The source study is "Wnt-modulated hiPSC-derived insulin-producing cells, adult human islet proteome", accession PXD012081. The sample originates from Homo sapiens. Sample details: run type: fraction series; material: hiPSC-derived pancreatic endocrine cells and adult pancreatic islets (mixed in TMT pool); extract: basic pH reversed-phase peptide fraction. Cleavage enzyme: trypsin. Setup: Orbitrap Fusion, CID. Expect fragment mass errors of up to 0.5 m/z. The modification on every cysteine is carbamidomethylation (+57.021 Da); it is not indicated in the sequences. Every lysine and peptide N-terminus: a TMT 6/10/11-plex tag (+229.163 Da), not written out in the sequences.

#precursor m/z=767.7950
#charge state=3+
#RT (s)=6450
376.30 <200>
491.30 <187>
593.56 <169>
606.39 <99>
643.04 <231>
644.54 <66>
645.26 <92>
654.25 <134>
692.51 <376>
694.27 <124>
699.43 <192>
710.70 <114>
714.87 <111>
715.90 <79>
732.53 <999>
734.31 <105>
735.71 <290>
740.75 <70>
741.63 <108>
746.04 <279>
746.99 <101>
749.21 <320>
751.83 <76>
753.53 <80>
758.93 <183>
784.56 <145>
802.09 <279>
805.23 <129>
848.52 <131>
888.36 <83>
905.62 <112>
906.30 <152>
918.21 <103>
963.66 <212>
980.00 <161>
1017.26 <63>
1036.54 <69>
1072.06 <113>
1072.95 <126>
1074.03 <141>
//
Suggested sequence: IIAGDKEVVIAQN(deam)DK (98%)
Molecular formula: C94[13C]12H180N21[15N]3O31; Calculated monoisotopic mass: 2300.3560 Da; Explained intensity: 47%; Cleavages seen: 11 of 14; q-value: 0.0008; Taxon: Homo sapiens; Stretches of unproven order: I2-A3, G4-D5, K6-E7
Fragment ions: {"y1": 376.30, "y2": 491.30, "y3": 606.39, "y4": 734.31, "y5": 805.23, "y10 2+": 802.09, "y12 2+": 888.36, "y14 2+": 980.00, "b5": 699.43, "b7 2+": 593.56, "b8 2+": 643.04, "b9 2+": 692.51, "b10 2+": 749.21, "b11 2+": 784.56, "b12 2+": 848.52, "b13 2+": 906.30, "b14 2+": 963.66}